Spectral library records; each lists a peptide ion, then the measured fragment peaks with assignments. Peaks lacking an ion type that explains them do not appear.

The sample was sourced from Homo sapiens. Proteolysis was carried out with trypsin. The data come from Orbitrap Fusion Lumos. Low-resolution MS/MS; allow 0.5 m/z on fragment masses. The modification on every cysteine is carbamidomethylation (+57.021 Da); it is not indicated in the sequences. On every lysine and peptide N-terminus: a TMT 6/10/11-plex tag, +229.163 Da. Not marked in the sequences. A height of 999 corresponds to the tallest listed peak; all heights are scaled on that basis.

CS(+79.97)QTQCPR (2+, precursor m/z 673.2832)
255.15(102) (y(2)-NH3)
272.21(150) (y(2))
362.24(113) (a(1))
390.20(182) (b(1))
432.22(184) (y(3))
459.25(295) (b(2)-H3PO4)
557.12(83) (b(2))
560.30(115) (y(4))
587.26(115) (b(3)-H3PO4)
661.34(117) (y(5))
664.47(999) (precursor-H2O(2+))
768.32(45) (b(4)-H2O)
771.41(43) (y(6)-H2O)
789.45(295) (y(6))
816.41(124) (b(5)-H3PO4)
858.38(338) (y(7)-H3PO4)
896.45(55) (b(5)-H2O)
914.46(55) (b(5))
976.43(161) (b(6)-H3PO4)
1074.36(78) (b(6))
Confidence: 99%

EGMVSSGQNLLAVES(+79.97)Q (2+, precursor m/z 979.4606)
314.23(159) (y(2))
443.08(578) (y(3))
515.25(430) (y(5)-H3PO4)
516.29(118) (y(5)-H3PO4+i)
542.19(511) (y(4))
543.19(172) (y(4)+i)
613.22(999) (y(5))
614.26(213) (y(5)+i)
726.29(366) (y(6))
733.38(230) (b(5))
1005.46(144) (b(8))
1119.57(227) (b(9))
1312.54(178) (y(12))
1345.62(500) (b(11))
1399.70(103) (b(12)-NH3)
1416.69(349) (b(12))
Confidence: 99%

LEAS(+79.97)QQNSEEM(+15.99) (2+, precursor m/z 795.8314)
277.10(352) (y(2)-H2O)
295.05(480) (y(2))
343.22(151) (b(1))
406.08(276) (y(3)-H2O)
424.19(160) (y(3))
472.33(394) (b(2))
493.23(105) (y(4)-H2O)
511.15(535) (y(4))
543.39(360) (b(3))
607.28(112) (y(5)-H2O)
612.39(78) (b(4)-H3PO4)
625.26(521) (y(5))
740.57(276) (b(5)-H3PO4)
753.25(310) (y(6))
787.06(905) (precursor-H2O(2+))
838.45(143) (b(5))
868.58(286) (b(6)-H3PO4)
881.29(43) (y(7))
950.29(30) (y(8)-H3PO4)
966.46(648) (b(6))
982.63(269) (b(7)-H3PO4)
1021.41(107) (y(9)-H3PO4)
1048.34(192) (y(8))
1080.58(840) (b(7))
1119.56(139) (y(9))
1167.53(278) (b(8))
1198.59(606) (b(9)-H3PO4)
1248.46(61) (y(10))
1278.53(192) (b(9)-H2O)
1296.59(999) (b(9))
1327.57(353) (b(10)-H3PO4)
1408.56(104) (b(10)-NH3)
1425.75(777) (b(10))
Confidence: 99%

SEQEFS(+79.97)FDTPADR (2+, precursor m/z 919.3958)
317.23(24) (b(1))
418.29(29) (a(2))
441.28(32) (y(4)-NH3)
446.30(91) (b(2))
458.24(148) (y(4))
541.33(66) (y(5)-H2O)
559.34(999) (y(5))
560.38(24) (y(5)+i)
574.36(74) (b(3))
656.40(22) (y(6)-H2O)
674.33(46) (y(6))
703.46(216) (b(4))
850.44(101) (b(5))
890.43(60) (y(8)-H3PO4)
910.49(141) (precursor-H2O(2+))
988.44(23) (y(8))
1037.53(107) (y(9)-H3PO4)
1038.50(14) (y(9)-H3PO4+i)
1066.50(62) (b(7)-H3PO4)
1164.56(21) (b(7))
1166.51(37) (y(10)-H3PO4)
1181.54(932) (b(8)-H3PO4)
1182.58(51) (b(8)-H3PO4+i)
1264.57(34) (y(10))
1279.55(216) (b(8))
1282.62(99) (b(9)-H3PO4)
1294.60(39) (y(11)-H3PO4)
1362.49(58) (b(9)-H2O)
1380.45(25) (b(9))
1565.68(193) (b(12)-H3PO4)
Confidence: 99%